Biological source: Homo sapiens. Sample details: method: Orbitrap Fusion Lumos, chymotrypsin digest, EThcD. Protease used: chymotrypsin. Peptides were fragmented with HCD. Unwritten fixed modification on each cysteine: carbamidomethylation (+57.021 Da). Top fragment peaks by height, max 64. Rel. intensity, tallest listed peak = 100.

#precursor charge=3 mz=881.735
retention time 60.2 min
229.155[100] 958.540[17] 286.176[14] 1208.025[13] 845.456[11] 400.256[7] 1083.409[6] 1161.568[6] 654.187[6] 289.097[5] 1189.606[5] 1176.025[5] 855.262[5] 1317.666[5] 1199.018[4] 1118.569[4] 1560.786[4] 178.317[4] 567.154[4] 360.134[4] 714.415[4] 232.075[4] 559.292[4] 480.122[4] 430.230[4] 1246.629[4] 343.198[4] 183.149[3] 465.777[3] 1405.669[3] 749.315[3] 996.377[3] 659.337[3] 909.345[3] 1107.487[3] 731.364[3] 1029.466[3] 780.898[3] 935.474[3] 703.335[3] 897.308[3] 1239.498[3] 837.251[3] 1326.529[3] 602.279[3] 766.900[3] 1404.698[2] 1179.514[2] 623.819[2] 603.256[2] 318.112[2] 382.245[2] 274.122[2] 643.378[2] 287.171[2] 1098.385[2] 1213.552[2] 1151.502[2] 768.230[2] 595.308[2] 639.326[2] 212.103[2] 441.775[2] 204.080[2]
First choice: GTKIKDAMICAGASGVSSCM[Oxidation]GDSGGPL, probability 99%
Modified residues: oxidation on M20; Chemical formula: C105H179N31O40S4; Monoisotopic mass: 2642.1808 Da; Matched intensity: 79%; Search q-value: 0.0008; Protein match: Chymotrypsinogen A (P00766); Location: 173-199; Neutral mass: 2642.183 Da; Order taken from the database: G1-K3, K5-D6, G21-D22, P26-L27
Matched peaks: 229.16 [y2]; 286.18 [y3]; 343.20 [y4]; 430.23 [y5]; 602.28 [y7]; 749.32 [y8]; 909.35 [y9]; 996.38 [y10]; 1083.41 [y11]; 1239.50 [y13]; 1326.53 [y14]; 287.17 [b3]; 400.26 [b4]; 643.38 [b6]; 714.42 [b7]; 845.46 [b8]; 958.54 [b9]; 1118.57 [b10]; 1189.61 [b11]; 595.31 [b11++]; 1246.63 [b12]; 623.82 [b12++]; 1317.67 [b13]; 659.34 [b13++]; 1404.70 [b14]; 731.36 [b15++]; 1560.79 [b16]; 780.90 [b16++]; 1107.49 [b22++]; 1179.51 [b24++]; 1208.03 [b25++]; 382.25 [b4-H2O]; 1199.02 [b25-H2O++]; 204.08 [internal CA-CO]; 212.10 [internal GGP]; 232.08 [internal CA]; 274.12 [internal IC]; 289.10 [internal CAG]; 318.11 [internal DAM]; 360.13 [internal CAGA]; 480.12 [internal CM[Oxidation]GD]